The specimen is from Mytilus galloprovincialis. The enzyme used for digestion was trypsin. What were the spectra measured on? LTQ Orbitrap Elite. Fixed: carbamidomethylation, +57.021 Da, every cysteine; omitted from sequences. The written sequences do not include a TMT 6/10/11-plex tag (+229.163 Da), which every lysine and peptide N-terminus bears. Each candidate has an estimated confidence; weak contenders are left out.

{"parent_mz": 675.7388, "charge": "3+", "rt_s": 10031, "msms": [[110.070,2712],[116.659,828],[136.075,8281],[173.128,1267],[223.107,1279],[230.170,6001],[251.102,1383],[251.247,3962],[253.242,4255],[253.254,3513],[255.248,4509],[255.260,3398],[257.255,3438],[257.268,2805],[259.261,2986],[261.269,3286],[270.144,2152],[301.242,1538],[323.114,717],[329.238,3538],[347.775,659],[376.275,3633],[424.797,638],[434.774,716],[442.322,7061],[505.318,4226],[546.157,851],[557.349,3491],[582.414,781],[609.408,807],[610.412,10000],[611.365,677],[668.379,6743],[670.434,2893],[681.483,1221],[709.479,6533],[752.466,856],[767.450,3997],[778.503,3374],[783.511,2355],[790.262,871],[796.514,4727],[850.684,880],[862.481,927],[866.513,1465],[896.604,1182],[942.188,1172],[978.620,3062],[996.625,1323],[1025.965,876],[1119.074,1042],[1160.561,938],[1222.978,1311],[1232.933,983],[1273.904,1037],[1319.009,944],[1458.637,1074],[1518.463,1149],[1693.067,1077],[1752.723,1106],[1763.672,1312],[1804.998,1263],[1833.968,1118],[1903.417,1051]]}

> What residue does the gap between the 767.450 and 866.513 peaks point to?
The residue mass of valine (V) is 99.068, which matches the gap of 99.063.

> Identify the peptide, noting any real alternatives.
- VLPAVSISYVVYEK [0.99]

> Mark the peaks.
Imm-Y 136.08 | int. SY-CO 223.11 | intact tag 230.17 | int. SY 251.10 | a1 301.24 | b1 329.24 | y1 376.28 | b2 442.32 | y2 505.32 | a4 582.41 | b4 610.41 | y3 668.38 | a5 681.48 | b5 709.48 | y4 767.45 | b6-H2O 778.50 | b6 796.51 | y5 866.51 | b8-H2O 978.62 | b8 996.63
Probably mixed in: VIDLLLHMNKVDSA (3+), giving b3 557.35 | b4 670.43 | b5 783.51 | y6 862.48 | b6 896.60